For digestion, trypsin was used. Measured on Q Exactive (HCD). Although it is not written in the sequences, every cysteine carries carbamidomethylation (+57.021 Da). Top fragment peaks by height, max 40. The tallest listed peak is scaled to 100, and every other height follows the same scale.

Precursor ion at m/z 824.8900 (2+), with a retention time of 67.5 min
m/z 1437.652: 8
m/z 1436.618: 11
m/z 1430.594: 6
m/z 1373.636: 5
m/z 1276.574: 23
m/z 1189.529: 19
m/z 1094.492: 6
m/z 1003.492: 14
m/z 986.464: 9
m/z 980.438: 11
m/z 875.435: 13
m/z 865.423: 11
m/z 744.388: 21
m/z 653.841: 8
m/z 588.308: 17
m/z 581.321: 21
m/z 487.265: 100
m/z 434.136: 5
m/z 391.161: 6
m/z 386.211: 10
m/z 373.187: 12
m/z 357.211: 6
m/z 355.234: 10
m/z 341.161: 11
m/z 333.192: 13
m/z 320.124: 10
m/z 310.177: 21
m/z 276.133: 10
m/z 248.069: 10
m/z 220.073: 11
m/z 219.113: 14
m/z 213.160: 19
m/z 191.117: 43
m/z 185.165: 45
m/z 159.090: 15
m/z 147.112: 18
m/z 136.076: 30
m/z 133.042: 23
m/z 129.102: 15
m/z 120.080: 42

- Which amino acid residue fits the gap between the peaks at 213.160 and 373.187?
  The step is 160.027; cysteine (C) with carbamidomethylation has residue mass 160.031 and matches it.

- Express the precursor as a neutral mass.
  Applying (m/z − 1.00728) × 2 yields 1647.765 Da.

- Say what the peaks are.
  129.102 y1-H2O+ | 133.042 immonium C(cam) | 136.076 immonium Y | 147.112 y1+ | 185.165 a2+ | 213.160 b2+ | 310.177 y2+ | 373.187 b3+ | 434.136 CSGE internal | 581.321 y5+ | 744.388 y6+ | 875.435 y7+ | 986.464 y8-NH3+ | 1003.492 y8+ | 1276.574 y11+ | 1436.618 y12+

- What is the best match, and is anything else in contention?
  * LVCSGEQMYSAIYK (0.99)